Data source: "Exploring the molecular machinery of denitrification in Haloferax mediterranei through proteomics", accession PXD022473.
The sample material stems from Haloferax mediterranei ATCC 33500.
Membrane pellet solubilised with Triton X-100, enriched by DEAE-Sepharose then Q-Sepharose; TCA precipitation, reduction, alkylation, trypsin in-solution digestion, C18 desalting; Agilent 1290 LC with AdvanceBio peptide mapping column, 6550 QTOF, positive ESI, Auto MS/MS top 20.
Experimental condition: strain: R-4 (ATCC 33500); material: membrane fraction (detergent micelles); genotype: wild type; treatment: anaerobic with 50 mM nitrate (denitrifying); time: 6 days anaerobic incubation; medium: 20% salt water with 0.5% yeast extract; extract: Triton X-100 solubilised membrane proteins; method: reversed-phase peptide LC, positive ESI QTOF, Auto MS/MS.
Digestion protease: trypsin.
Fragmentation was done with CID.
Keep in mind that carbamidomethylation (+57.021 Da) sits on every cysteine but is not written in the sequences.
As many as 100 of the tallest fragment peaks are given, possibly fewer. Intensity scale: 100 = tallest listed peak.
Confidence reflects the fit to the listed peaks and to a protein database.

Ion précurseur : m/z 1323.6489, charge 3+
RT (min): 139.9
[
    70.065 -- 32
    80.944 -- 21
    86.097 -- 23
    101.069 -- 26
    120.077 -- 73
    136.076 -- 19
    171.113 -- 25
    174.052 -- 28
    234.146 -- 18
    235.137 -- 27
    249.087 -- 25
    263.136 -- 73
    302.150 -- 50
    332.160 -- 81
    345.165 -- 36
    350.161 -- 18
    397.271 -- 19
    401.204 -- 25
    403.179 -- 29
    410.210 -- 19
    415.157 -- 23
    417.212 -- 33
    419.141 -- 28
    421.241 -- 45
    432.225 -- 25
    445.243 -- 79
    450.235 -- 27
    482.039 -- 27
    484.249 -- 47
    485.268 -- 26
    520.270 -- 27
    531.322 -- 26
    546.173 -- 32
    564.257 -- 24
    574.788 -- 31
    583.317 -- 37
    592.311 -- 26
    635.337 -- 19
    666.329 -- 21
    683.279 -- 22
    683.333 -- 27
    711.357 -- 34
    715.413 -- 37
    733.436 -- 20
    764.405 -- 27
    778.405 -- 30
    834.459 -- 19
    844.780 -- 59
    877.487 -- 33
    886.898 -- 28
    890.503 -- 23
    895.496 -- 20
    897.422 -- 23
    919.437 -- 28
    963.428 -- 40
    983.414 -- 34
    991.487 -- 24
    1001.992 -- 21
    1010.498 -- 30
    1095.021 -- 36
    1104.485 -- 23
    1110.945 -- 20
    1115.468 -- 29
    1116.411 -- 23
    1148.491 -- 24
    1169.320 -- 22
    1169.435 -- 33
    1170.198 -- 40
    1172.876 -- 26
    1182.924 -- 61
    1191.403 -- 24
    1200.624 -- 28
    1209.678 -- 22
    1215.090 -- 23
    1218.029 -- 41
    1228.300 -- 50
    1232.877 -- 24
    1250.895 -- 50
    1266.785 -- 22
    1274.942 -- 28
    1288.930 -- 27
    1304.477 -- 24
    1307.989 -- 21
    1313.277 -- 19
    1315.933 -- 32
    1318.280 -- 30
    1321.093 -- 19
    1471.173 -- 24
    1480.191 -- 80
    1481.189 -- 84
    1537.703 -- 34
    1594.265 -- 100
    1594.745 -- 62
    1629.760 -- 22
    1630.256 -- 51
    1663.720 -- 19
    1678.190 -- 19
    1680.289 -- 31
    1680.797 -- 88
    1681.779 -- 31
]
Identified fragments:
919.437: y8
1480.191: y26++
1537.703: y27++
1594.265: y28++
1629.760: y29++
1680.289: y30++
263.136: b2
711.357: b6
895.496: b8
1010.498: b9
1471.173: y26-H2O++
332.160: b3-H2O
445.243: b4-H2O
592.311: b5-H2O
764.405: b7-H2O
877.487: b8-H2O
70.065: immonium P
86.097: immonium L/I
101.069: immonium Q
120.077: immonium F
136.076: immonium Y
1630.256: y29++ isotope
1680.797: y30++ isotope
Match: YVSLFTALDPDSMEVLWQVEVDGNLDILDTDKDGR
Chance of being right: 0.60